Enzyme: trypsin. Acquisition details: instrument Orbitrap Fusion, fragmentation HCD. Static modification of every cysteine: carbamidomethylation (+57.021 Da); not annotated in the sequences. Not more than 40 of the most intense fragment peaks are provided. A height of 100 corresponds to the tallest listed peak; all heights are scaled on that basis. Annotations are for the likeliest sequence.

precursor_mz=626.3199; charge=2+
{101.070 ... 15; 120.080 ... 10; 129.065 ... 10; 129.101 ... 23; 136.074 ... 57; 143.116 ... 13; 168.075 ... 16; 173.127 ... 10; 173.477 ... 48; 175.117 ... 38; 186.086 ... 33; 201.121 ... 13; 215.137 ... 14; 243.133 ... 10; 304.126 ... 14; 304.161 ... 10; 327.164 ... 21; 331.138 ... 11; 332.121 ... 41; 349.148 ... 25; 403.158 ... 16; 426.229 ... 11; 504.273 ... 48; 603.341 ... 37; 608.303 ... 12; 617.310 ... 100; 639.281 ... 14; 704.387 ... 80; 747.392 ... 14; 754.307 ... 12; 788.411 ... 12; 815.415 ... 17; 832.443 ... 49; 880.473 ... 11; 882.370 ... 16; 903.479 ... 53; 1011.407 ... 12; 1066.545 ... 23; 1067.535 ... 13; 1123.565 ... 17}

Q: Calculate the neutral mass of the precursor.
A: 1250.625 Da, found by subtracting 1.00728 from the m/z and multiplying the difference by 2.

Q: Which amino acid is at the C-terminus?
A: Residue: arginine (R).

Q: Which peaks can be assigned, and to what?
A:
ion	m/z
precursor-H2O++	617.310
y6+	704.387
immonium Y	136.074
y8+	903.479
y7+	832.443
y4+	504.273
b3-NH3+	332.121
y1+	175.117
y5+	603.341
b2+	186.086
b3+	349.148
y9+	1066.545
y10+	1123.565
y7-NH3+	815.415
b2-H2O+	168.075
b4-NH3+	403.158
a1+	101.070
internal LE-CO	215.137
internal TV	201.121
b3-H2O+	331.138
internal TV-CO	173.127
internal LE	243.133
y2+	304.161

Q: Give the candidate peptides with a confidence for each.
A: QGYAQTVSLER, almost certain, 99%
Apparently also in the isolation window: QNEGADYWDR (2+, m/z 627.26): y4+ 639.281, y5+ 754.307, y7+ 882.370, y8+ 1011.407